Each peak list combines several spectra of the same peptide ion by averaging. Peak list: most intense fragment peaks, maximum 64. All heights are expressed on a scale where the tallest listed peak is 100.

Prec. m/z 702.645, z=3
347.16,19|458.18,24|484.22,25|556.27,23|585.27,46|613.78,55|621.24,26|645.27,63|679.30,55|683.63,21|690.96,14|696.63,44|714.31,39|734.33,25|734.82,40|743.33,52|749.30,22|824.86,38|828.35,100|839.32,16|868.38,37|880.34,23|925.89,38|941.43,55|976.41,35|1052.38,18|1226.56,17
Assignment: GPTDSYQMN(+0.98)GIINETHN(+0.98)GR
Confidence: confident, 99%
Modified residues: deamidation on N9 and deamidation on N17
Monoisotopic mass: 2104.9120 Da
Matched intensity: 90%
Bond coverage: 16 of 18
Explained peaks: 347.16 -> y(3), 458.18 -> b(5), 484.22 -> y(4), 556.27 -> y(10)^2, 585.27 -> y(5), 613.78 -> y(11)^2, 621.24 -> b(6), 679.30 -> y(12)^2, 683.63 -> y(18)^3, 696.63 -> precursor-18^3, 714.31 -> y(6), 734.33 -> y(13)-18^2, 734.82 -> y(13)-17^2, 743.33 -> y(13)^2, 749.30 -> b(7), 824.86 -> y(14)^2, 828.35 -> y(7), 868.38 -> y(15)^2, 880.34 -> b(8), 925.89 -> y(16)^2, 941.43 -> y(8), 976.41 -> y(17)^2, 1052.38 -> b(10), 1226.56 -> y(11)

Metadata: The sample was prepared from Zea mays. The technique used to fragment the peptides was CID.